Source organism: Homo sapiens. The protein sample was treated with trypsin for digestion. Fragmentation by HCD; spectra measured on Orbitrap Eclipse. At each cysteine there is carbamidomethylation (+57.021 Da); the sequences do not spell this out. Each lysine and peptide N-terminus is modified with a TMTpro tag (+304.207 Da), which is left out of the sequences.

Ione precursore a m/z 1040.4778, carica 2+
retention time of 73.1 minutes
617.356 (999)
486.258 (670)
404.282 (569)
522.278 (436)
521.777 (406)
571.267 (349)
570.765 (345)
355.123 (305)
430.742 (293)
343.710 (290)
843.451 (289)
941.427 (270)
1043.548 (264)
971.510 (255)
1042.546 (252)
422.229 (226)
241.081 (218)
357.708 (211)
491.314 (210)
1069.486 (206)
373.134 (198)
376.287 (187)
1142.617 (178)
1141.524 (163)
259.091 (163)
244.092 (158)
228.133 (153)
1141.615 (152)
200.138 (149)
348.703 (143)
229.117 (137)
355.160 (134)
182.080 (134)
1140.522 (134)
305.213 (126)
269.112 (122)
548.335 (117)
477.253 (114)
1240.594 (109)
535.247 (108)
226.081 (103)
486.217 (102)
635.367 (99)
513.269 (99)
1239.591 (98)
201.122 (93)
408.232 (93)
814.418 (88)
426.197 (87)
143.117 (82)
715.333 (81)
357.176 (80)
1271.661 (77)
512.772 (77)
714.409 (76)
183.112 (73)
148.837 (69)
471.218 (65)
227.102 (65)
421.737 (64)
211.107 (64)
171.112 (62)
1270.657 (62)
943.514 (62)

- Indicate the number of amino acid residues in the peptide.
  Peptide length = 16 residues.

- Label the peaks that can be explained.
  y1 (182.08), y2 (269.11), tag ion (305.21), int. EEN-H2O (355.12), int. PEQ (355.16), int. ENL (357.18), int. EEN (373.13), a1 (376.29), b1 (404.28), int. PEQA (426.20), int. EENL (486.22), b2 (491.31), b3 (548.34), b4-H3PO4 (617.36), b5-H3PO4 (714.41), b4 (715.33), b6-H3PO4 (843.45), b6 (941.43), b7-H3PO4 (971.51), b8-H3PO4 (1042.55), b8-H3PO4 isotope (1043.55), b7 (1069.49), b8 (1140.52), b8 isotope (1141.52), b9-H3PO4 (1141.62), b9-H3PO4 isotope (1142.62), b9 (1239.59), b9 isotope (1240.59), b10-H3PO4 (1270.66), b10-H3PO4 isotope (1271.66)

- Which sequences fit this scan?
  VSGS[+79.9663]PEQAVEENLSSY
Match probability: 0.99
Other possibilities: none close